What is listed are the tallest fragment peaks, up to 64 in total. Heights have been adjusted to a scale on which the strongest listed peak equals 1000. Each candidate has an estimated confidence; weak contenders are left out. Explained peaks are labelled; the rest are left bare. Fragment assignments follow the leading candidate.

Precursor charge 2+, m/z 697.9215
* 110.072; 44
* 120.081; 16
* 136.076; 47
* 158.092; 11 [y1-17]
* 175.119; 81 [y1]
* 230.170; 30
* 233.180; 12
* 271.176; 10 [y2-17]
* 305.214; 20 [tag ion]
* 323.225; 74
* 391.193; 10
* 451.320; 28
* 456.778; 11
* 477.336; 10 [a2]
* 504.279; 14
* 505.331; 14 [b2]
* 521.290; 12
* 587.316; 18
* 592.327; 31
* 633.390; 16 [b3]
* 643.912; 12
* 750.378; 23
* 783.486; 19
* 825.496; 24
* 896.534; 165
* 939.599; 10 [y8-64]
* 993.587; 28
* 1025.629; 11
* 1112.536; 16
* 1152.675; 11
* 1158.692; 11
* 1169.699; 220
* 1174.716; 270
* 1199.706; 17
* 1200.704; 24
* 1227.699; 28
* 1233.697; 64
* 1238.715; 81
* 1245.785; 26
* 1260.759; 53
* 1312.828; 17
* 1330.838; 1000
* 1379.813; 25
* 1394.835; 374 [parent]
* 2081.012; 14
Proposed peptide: [TMTpro]-SIQM[Oxidation]LTLLR, probability 0.90
PTMs: a TMTpro tag on the N-terminus and oxidation on M4
Chemical formula: C55[13C]7H112N14[15N]2O17S
Monoisotopic mass: 1393.8288 Da
Intensity explained: 18%
Bond coverage: 3 of 8
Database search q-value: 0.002
Source protein: Transmembrane emp24 domain-containing protein 1 (TMED1, Q13445)
Position in protein: 168-176
Protein's organism: Homo sapiens
Observed mass: 1393.828 Da
Stretches of unproven order: S1-I2, M4-L8

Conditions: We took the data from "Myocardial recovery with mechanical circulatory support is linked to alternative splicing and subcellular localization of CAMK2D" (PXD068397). The material is from Homo sapiens. Peptides were produced with trypsin as the protease. Which instrument? Q Exactive HF-X. Fragment peaks have been charge-reduced to 1+ wherever their charge could be determined.